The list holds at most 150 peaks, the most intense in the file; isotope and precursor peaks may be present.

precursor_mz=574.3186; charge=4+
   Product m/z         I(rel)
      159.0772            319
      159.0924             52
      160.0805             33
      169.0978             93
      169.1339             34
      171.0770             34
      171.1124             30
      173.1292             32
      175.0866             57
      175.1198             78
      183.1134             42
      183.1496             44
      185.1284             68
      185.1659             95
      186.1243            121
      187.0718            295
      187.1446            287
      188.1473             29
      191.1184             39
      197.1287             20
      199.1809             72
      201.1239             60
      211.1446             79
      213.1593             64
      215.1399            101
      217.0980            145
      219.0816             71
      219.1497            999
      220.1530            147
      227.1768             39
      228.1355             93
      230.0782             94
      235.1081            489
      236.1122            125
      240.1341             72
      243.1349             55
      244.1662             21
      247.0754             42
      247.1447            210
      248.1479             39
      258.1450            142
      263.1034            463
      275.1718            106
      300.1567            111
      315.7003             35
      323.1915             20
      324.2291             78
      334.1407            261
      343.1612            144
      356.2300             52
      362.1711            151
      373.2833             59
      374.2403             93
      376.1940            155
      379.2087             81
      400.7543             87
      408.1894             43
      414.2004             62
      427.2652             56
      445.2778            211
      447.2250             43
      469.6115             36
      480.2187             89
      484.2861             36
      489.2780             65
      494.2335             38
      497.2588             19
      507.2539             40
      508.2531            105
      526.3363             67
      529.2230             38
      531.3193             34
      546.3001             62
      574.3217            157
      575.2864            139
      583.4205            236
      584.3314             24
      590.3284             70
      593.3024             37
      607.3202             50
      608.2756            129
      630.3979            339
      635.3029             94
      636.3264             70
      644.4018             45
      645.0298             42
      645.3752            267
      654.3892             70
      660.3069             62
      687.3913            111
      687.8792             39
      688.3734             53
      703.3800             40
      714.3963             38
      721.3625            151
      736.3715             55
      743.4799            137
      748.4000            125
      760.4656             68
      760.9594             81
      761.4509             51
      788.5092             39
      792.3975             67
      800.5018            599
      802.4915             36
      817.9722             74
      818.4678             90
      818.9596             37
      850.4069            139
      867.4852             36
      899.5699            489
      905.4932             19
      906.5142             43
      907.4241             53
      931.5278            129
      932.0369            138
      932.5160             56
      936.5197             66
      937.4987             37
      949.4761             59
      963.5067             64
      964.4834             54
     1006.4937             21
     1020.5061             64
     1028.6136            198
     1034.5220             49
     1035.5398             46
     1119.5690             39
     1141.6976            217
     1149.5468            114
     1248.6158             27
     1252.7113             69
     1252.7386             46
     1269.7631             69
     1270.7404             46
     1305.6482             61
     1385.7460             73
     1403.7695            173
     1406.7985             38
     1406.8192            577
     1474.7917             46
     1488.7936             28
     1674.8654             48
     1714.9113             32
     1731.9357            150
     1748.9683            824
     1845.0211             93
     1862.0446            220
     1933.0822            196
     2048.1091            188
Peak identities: 275.1718 = y2, 374.2403 = y3, 445.2778 = y4, 630.3979 = y5, 315.7003 = y5++, 743.4799 = y6, 800.5018 = y7, 400.7543 = y7++, 899.5699 = y8, 1028.6136 = y9, 1141.6976 = y10, 1269.7631 = y11, 1406.8192 = y12, 469.6115 = y12+++, 817.9722 = y14++, 1748.9683 = y15, 1862.0446 = y16, 931.5278 = y16++, 1933.0822 = y17, 645.0298 = y17+++, 2048.1091 = y18, 247.1447 = b2, 362.1711 = b3, 546.3001 = b5, 258.1450 = y2-NH3, 356.2300 = y3-H2O, 427.2652 = y4-H2O, 1252.7386 = y11-NH3, 1731.9357 = y15-NH3, 1845.0211 = y16-NH3, 219.1497 = a2, 574.3217 = parent++++, 159.0772 = internal DA-CO, 171.1124 = internal GI, 185.1284 = internal AL, 187.0718 = internal DA, 215.1399 = internal LE-CO, 228.1355 = internal LN, 230.0782 = internal ND, 235.1081 = internal FD-CO, 243.1349 = internal LE, 263.1034 = internal FD, 300.1567 = internal DAL, 334.1407 = internal FDA, 343.1612 = internal LND, 379.2087 = internal IHQ, 414.2004 = internal DALN, 447.2250 = internal FDAL, 480.2187 = internal NDIH, 484.2861 = internal K[Carbamidomethyl]AVQ, 494.2335 = internal DIHQ, 508.2531 = internal HQLE, 160.0805 = internal DA-CO iso1, 220.1530 = a2 iso1, 236.1122 = internal FD-CO iso1, 248.1479 = b2 iso1, 818.4678 = y14++ iso1, 932.0369 = y16++ iso1
Sequence: VFDALNDIHQLEVGIK[Carbamidomethyl]AVQK 0.90
Formula: C103H168N28O31
Calculated monoisotopic mass: 2293.2430 Da
Mass error: +1.0 ppm
Intensity explained: 63%
From protein: Pyruvate carboxylase (SMACR_05967, A0A8S8ZUM7)
Position in protein: 649-668

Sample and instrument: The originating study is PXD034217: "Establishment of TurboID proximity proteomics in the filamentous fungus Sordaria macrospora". Derived from Sordaria macrospora. Conditions of this sample: material: mycelium; medium: Sordaria Westergaard's medium with 50 nM biotin and 40 mg/L arginine; time: 4 days growth; treatment: biotin boost 10 µM, 30 min; extract: biotin affinity purification (Strep-Tactin). Digested with trypsin. Instrument for these spectra: Q Exactive HF. Note that fragments of known charge are reported as if singly charged.